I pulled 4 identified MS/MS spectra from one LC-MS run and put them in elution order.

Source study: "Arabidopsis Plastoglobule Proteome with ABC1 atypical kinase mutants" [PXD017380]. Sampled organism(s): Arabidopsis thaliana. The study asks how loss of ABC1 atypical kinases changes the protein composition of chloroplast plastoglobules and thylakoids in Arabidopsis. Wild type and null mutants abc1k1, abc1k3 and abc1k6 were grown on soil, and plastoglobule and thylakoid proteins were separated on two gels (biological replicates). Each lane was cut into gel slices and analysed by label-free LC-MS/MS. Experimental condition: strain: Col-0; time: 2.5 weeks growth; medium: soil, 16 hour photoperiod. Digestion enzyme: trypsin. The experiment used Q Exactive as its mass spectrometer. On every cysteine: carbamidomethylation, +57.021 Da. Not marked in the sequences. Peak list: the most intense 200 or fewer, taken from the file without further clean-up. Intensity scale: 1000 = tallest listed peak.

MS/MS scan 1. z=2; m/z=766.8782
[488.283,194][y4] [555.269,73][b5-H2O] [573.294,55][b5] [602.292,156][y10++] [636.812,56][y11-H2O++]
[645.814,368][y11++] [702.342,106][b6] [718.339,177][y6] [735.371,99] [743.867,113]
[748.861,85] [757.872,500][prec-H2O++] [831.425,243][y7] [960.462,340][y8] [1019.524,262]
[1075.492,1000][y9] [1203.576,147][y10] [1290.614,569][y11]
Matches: {"EISKDEIS(fo)DALER": "90%"}
Backbone bonds with an ion: 7 of 12

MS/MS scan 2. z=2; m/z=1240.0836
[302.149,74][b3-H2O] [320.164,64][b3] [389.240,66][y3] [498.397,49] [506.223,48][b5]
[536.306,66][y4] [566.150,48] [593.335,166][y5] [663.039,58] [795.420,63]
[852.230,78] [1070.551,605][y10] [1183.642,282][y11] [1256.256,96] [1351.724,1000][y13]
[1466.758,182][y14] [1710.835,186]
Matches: {"AFTADESSGM(ox)DPAIGGSYLGFIEK": "90%"}
Backbone bonds with an ion: 9 of 23

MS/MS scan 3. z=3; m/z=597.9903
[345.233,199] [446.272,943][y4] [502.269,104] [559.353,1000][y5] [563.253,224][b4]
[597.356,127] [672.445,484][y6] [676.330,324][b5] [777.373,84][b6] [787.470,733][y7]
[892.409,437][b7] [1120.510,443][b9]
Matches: {"TDKW(diox)ITDLDLLTGLR": "85%", "none of these": "15%"}
Backbone bonds with an ion: 8 of 14

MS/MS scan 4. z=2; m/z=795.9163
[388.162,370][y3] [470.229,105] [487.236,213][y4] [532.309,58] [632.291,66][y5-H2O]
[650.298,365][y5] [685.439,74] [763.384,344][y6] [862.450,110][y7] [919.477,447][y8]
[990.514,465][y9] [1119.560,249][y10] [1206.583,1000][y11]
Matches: {"ISALSEAGVIYVMTH": "99%"}
Backbone bonds with an ion: 9 of 14